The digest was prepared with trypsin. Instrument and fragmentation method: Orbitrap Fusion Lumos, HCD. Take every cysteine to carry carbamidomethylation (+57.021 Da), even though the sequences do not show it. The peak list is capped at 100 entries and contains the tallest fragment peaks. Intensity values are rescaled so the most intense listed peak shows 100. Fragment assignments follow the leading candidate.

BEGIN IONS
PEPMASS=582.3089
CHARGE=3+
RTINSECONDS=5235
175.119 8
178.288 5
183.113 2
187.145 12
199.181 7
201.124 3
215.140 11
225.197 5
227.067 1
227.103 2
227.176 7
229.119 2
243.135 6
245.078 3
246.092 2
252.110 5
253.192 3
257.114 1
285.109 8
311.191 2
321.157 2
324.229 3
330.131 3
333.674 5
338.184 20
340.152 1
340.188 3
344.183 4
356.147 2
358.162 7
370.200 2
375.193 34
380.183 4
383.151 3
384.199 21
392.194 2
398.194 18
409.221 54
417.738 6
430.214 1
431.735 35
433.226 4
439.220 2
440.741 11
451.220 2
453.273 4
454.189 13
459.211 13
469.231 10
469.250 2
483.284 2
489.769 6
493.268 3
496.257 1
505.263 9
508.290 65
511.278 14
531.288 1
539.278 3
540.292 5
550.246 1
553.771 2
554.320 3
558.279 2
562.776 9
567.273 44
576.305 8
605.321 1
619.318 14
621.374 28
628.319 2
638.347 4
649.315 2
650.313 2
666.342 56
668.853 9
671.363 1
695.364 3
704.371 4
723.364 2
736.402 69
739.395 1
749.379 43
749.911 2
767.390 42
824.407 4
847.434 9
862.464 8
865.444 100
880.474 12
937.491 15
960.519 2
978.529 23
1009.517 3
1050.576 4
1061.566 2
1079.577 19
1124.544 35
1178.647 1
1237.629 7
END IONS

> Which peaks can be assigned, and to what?
175.119 = y1, 183.113 = int VT-H2O, 187.145 = int TI-CO, 201.124 = int VT, 215.140 = int TI, 227.067 = int ED-H2O, 229.119 = int DL, 243.135 = int IE, 245.078 = int ED, 246.092 = int NM, 252.110 = b2, 311.191 = y5^2+, 321.157 = y2-NH3, 333.674 = b6^2+, 338.184 = y2, 340.152 = int IED-H2O, 344.183 = int TIE, 358.162 = int IED, 375.193 = b7-H2O^2+, 383.151 = b3, 384.199 = b7^2+, 392.194 = y3-NH3, 409.221 = y3, 430.214 = int NMAL, 431.735 = b8-H2O^2+, 433.226 = y7^2+, 440.741 = b8^2+, 454.189 = b4, 459.211 = int TIED, 489.769 = y8^2+, 496.257 = b9-H2O^2+, 505.263 = b9^2+, 508.290 = y4, 531.288 = y9-H2O^2+, 539.278 = a5, 540.292 = y9^2+, 550.246 = b5-NH3, 553.771 = b10-H2O^2+, 562.776 = b10^2+, 567.273 = b5, 576.305 = precursor-H2O^3+, 619.318 = b11^2+, 621.374 = y5, 638.347 = a6, 649.315 = b6-NH3, 666.342 = b6, 668.853 = b12^2+, 695.364 = b13-H2O^2+, 704.371 = b13^2+, 736.402 = y6, 739.395 = a7, 749.379 = b7-H2O, 767.390 = b7, 847.434 = y7-H2O, 862.464 = b8-H2O, 865.444 = y7, 880.474 = b8, 960.519 = y8-H2O, 978.529 = y8, 1009.517 = b9, 1061.566 = y9-H2O, 1079.577 = y9, 1124.544 = b10, 1178.647 = y10, 1237.629 = b11

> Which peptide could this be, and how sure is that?
* HNMALVTIEDLVAYR (very strong)

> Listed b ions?
b2, b3, b4, b5, b6, b7, b8, b9, b10, b11, b12 and b13.

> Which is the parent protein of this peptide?
3,4-dihydroxy-2-butanone 4-phosphate synthase (ribB, P0A7J1), residues 195 to 209.

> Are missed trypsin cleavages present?
No.

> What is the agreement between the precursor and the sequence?
The expected m/z is 582.3065, making the error +4.1 ppm.